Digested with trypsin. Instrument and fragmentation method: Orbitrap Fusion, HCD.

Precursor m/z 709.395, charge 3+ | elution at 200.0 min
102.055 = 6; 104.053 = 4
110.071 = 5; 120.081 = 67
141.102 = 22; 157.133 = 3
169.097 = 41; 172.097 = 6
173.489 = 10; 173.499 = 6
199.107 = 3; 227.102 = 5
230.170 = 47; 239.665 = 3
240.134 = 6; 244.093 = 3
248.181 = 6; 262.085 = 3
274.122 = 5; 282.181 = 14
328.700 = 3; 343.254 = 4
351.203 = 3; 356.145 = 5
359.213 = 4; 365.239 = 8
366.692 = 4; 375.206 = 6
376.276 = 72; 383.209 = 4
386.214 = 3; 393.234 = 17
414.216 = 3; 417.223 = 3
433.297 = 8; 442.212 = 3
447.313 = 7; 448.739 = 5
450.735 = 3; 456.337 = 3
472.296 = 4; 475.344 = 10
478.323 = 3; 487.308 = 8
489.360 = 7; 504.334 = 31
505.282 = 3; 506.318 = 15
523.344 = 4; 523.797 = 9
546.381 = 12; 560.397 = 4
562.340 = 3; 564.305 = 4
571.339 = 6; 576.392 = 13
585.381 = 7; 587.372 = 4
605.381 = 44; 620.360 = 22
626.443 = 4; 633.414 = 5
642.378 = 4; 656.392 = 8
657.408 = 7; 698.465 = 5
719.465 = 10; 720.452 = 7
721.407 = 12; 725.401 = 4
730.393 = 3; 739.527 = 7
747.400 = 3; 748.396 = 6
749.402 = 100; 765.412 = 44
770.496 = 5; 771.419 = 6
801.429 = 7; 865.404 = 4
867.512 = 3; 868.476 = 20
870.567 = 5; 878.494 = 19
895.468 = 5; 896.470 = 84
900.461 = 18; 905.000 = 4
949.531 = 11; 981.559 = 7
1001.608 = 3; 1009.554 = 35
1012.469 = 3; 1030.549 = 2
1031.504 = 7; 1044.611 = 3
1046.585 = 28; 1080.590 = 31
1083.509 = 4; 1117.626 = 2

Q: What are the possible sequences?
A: [TMT6plex]-YINEFLAPALC[Carbamidomethyl]TQK[TMT6plex] - 0.99

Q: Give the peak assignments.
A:
mz,ion
102.055,imm. E
120.081,imm. F
141.102,int(AP-CO)
169.097,int(AP)
230.170,whole tag
240.134,int(APA)
244.093,int(NE)
262.085,int(C[Carbamidomethyl]T)
274.122,int(LC[Carbamidomethyl])
282.181,int(LAP)
365.239,a1
376.276,y1
383.209,y4++
393.234,b1
442.212,int(PALC[Carbamidomethyl])
478.323,a2
487.308,y2-NH3
504.334,y2
506.318,b2
523.797,y7++
587.372,y3-H2O
605.381,y3
620.360,b3
721.407,a4
747.400,y4-H2O
749.402,b4
765.412,y4
868.476,a5
878.494,y5
896.470,b5
949.531,y6
981.559,a6
1009.554,b6
1046.585,y7
1080.590,b7
1117.626,y8

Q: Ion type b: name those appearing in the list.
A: b1, b2, b3, b4, b5, b6 and b7.

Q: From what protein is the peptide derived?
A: phosphopyruvate hydratase (A0A4X1W8R1), residues 223 to 236.

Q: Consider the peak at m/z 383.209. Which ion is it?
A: At m/z 383.209: y4++, corresponding to the last 4 residues (CTQK), charge 2+.

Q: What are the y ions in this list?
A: y1, y2, y3, y4, y5, y6, y7 and y8.